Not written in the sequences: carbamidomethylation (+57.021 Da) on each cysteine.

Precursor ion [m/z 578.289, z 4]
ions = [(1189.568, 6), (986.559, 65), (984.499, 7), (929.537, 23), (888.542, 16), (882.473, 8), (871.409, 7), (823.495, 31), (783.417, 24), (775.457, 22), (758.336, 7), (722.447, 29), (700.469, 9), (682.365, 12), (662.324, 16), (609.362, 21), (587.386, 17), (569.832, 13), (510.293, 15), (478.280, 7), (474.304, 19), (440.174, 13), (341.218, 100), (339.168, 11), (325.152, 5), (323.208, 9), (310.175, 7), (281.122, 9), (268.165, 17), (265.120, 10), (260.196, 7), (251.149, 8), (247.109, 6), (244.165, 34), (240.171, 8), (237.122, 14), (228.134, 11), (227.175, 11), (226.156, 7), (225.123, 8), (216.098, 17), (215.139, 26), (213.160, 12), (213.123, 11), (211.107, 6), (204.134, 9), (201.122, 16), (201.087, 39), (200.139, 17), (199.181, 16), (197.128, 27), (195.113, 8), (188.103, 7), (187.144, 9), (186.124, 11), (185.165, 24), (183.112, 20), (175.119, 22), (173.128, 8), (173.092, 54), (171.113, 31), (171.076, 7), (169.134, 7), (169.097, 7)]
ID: AEEGKENILHCFVTGFHPPK (confidence 99%)
Modified residues: only the fixed ones
Formula: C104H156N28O30S
Share of listed intensity explained: 33%
Bond coverage: 11 of 19
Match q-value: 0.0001
Stretches of unproven order: A1-E2, E3-N7, C11-F12, G15-F16, P19-K20
Annotation:
* 171.113 = y3^2+
* 173.092 = a2
* 201.087 = b2
* 226.156 = y2-18
* 244.165 = y2
* 323.208 = y3-18
* 341.218 = y3
* 478.280 = y4
* 682.365 = y6
* 758.336 = b7
* 783.417 = y7
* 871.409 = b8
* 882.473 = y8
* 984.499 = b9
* 1189.568 = y10
Another precursor seems to contribute: AVYTLVSLYK [z=2] - y2 310.175, y4 510.293, y5 609.362, y6 722.447, y7 823.495, y8 986.559

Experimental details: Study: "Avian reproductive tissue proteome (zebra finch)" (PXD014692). Sample: Taeniopygia guttata. Experimental condition: run type: fraction series; extract: RIPA buffer protein extract, SDS-PAGE in-gel tryptic digest. Proteins were subjected to digestion with trypsin. Acquired on Q Exactive with HCD.